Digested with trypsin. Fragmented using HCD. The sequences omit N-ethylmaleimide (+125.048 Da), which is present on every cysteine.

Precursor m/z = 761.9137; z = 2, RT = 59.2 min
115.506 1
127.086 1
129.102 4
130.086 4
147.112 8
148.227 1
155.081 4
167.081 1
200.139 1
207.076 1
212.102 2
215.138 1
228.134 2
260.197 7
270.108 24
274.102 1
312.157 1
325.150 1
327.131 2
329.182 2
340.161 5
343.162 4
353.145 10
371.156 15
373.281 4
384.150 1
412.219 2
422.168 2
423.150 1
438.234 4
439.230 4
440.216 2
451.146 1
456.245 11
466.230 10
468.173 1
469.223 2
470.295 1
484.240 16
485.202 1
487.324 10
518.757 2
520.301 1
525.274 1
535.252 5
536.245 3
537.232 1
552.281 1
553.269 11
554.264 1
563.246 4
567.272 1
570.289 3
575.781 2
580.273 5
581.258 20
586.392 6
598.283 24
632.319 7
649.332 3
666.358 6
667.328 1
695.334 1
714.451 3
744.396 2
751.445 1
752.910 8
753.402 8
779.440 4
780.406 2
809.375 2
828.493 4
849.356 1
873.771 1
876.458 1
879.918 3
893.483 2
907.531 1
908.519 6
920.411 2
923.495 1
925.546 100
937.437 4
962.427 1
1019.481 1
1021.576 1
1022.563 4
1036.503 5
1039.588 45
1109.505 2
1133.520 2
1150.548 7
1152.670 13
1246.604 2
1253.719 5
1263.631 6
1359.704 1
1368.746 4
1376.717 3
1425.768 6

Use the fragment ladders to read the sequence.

The neutral mass calculated from the precursor m/z 761.9137 and charge 2+ is 1521.813 Da.

Take water plus a proton (19.018) as the start and read the y series from the C-terminus:
y1 147.112: +128.094 = K
y2 260.197: +113.085 = L/I
y3 373.281: +113.084 = L/I
y4 487.324: +114.043 = N
y5 586.392: +99.068 = V
y6 714.451: +128.059 = Q
y7 828.493: +114.042 = N
y8 925.546: +97.053 = P
y9 1039.588: +114.042 = N
y10 1152.670: +113.082 = L/I
y11 1253.719: +101.049 = T
y12 1368.746: +115.027 = D
y13 1425.768: +57.022 = G
The whole peptide (MH+) lies 97.05 above the last y ion, matching P

b ions: N-terminus first, starting mass one proton (1.007):
b2 155.081: +154.074 = maybe G + P; order not shown
b3 270.108: +115.027 = D
b4 371.156: +101.048 = T
b5 484.240: +113.084 = L/I
b6 598.283: +114.043 = N
b7 695.334: +97.051 = P
b8 809.375: +114.041 = N
b9 937.437: +128.062 = Q
b10 1036.503: +99.066 = V
b11 1150.548: +114.045 = N
b12 1263.631: +113.083 = L/I
b13 1376.717: +113.086 = L/I
MH+ - H2O - last b ion: 128.09 = K

For the matched peptide, PGDTLNPNQVNLLK, the calculated mass is 1521.815 Da. The masses do not tell L from I, so that choice is not read from the ladders.

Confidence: 99%
Matched peaks:
147.112: y1
260.197: y2
373.281: y3
487.324: y4
586.392: y5
714.451: y6
828.493: y7
925.546: y8
1039.588: y9
520.301: y9^2
1152.670: y10
1253.719: y11
1368.746: y12
1425.768: y13
155.081: b2
270.108: b3
371.156: b4
484.240: b5
598.283: b6
695.334: b7
809.375: b8
937.437: b9
1036.503: b10
1150.548: b11
1263.631: b12
1376.717: b13
129.102: y1-18
130.086: y1-17
470.295: y4-17
908.519: y8-17
1022.563: y9-17
353.145: b4-18
466.230: b5-18
580.273: b6-18
581.258: b6-17
920.411: b9-17
1019.481: b10-17
1133.520: b11-17
1246.604: b12-17
127.086: a2
343.162: a4
456.245: a5
570.289: a6
752.910: parent-18^2
753.402: parent-17^2
200.139: int(LN-28)
212.102: int(NP)
215.138: int(TL)
228.134: int(LN)
274.102: int(GDT)
329.182: int(TLN)
340.161: int(PNQ)
439.230: int(LNPN)
553.269: int(PNQVN)
666.358: int(PNQVNL)